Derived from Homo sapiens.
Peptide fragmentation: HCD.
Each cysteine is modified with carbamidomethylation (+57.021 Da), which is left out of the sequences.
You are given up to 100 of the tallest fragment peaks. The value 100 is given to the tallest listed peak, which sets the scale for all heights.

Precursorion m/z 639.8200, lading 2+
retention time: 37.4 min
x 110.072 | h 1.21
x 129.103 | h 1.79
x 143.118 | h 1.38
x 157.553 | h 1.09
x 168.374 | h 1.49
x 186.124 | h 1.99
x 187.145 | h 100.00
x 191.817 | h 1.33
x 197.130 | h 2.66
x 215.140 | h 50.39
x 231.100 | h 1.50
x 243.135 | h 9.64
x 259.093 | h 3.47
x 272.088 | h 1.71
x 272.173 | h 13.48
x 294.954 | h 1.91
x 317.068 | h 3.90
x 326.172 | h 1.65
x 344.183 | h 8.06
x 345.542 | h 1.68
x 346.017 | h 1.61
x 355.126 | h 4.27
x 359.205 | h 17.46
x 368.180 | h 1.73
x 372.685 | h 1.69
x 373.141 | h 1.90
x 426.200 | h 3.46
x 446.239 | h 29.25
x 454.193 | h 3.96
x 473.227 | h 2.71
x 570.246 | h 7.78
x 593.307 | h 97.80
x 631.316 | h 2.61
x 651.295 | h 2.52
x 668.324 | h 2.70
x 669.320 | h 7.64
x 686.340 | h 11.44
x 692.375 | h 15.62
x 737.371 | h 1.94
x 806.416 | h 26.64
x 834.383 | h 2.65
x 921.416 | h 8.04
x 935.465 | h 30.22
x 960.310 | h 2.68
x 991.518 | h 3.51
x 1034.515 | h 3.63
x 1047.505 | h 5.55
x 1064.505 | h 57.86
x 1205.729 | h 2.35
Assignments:
y2 +PR 272.17
y3 +S 359.21
y4 +S 446.24
y5 +F 593.31
y6 +V 692.38
y7 +N 806.42
y8 +E 935.47
y9 +E 1064.51
b2 +TL 215.14
b3 +E 344.18
b4 +E 473.23
b6 +NV 686.34
b2-H2O 197.13
b3-H2O 326.17
b5-NH3 570.25
b6-H2O 668.32
a2 187.15
prec-NH3²⁺ 631.32
int EE-CO 231.10
int LE 243.14
int EE 259.09
Peptide matches:
- TLEENVFSSPR - very strong, 99%
Elemental formula: C55H87N15O20 | Calculated monoisotopic mass: 1277.6252 Da | Precursor error: +0.2 ppm | Intensity explained: 86% | Bonds covered: 8 of 10 | Protein match: Leucine-rich repeat and immunoglobulin-like domain-containing nogo receptor-interacting protein 2 (LINGO2, Q7L985) | Species: Homo sapiens | Precursor neutral mass: 1277.625 Da